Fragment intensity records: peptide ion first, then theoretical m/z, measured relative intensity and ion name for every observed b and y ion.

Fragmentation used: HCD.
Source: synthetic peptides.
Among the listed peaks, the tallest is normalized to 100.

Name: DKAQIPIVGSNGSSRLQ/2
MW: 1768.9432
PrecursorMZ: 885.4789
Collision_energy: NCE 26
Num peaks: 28
147.076 3 y1
244.129 6 b2
260.160 1 y2
315.166 5 b3
443.225 13 b4
556.309 45 b5
590.326 1 y5
607.828 6 y12++
647.347 1 y6
653.362 3 b6
664.370 2 y13++
728.399 1 y14++
755.902 2 b15++
761.390 2 y7
763.918 2 y15++
766.446 3 b7
812.444 4 b16++
827.965 8 y16++
848.422 3 y8
865.514 7 b8
905.444 19 y9
922.536 1 b9
1004.512 8 y10
1117.596 3 y11
1214.649 100 y12
1327.733 7 y13
1455.791 1 y14
1526.828 1 y15

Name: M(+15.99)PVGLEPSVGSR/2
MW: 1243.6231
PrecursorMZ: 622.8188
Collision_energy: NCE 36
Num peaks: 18
175.119 9 y1
245.095 21 b2
262.151 13 y2
301.666 3 y6++
319.172 7 y3
344.164 22 b3
401.185 4 b4
418.241 4 y4
505.273 5 y5
514.269 2 b5
549.301 4 y11++
602.326 100 y6
643.312 2 b6
731.368 28 y7
844.452 15 y8
901.474 100 y9
1000.542 29 y10
1097.595 12 y11

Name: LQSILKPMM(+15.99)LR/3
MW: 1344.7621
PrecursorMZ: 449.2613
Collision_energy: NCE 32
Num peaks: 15
175.119 7 y1
242.150 16 b2
288.203 11 y2
329.182 7 b3
332.169 10 y5++
396.217 15 y6++
435.238 1 y3
452.759 7 y7++
509.301 2 y8++
552.817 20 y9++
566.279 4 y4
616.846 5 y10++
663.332 100 y5
791.427 19 y6
904.511 15 y7

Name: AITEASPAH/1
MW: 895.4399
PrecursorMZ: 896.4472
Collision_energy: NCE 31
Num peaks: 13
156.077 17 y1
227.114 4 y2
286.176 1 b3
324.167 100 y3
411.199 27 y4
415.219 4 b4
482.236 12 y5
486.256 5 b5
573.288 10 b6
611.278 5 y6
670.341 3 b7
712.326 12 y7
741.378 11 b8

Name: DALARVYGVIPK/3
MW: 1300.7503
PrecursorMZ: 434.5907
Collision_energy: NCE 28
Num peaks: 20
147.113 7 y1
187.071 29 b2
244.166 96 y2
264.150 1 b5++
300.155 3 b3
338.705 1 y6++
357.250 8 y3
371.193 1 b4
456.318 1 y4
466.290 7 y8++
501.808 73 y9++
513.340 12 y5
527.294 4 b5
558.350 100 y10++
593.869 6 y11++
626.362 5 b6
676.403 4 y6
775.471 1 y7
789.425 1 b7
945.515 2 b9